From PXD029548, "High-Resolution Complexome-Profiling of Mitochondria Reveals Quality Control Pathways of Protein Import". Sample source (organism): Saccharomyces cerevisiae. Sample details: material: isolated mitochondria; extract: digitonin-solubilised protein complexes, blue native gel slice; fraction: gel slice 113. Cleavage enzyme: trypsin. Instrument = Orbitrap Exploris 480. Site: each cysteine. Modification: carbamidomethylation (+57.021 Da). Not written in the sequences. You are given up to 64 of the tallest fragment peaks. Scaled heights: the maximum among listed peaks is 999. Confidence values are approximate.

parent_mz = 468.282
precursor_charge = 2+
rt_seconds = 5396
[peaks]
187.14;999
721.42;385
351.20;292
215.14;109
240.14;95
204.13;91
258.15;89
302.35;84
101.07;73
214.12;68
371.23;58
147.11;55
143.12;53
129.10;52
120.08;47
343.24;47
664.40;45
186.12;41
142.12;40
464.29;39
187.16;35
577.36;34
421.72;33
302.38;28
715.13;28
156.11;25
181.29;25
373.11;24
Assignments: 147.11 (y1), 204.13 (y2), 351.20 (y3), 464.29 (y4), 577.36 (y5), 664.40 (y6), 721.42 (y7), 215.14 (b2), 129.10 (y1-H2O), 186.12 (y2-H2O), 187.14 (a2), 240.14 (int LGS-H2O), 258.15 (int LGS), 371.23 (int LGSL), 120.08 (imm. F)
Likeliest peptide: TLGSLIFGK (99%)
Modifications: none
Molecular formula: C44H74N10O12
Intensity explained: 81%
Backbone bonds with an ion: 7 of 8
Source protein: Ubiquinone biosynthesis protein COQ4, mitochondrial (COQ4, O13525)
Taxon: Saccharomyces cerevisiae
Specificity: one end was not made by the enzyme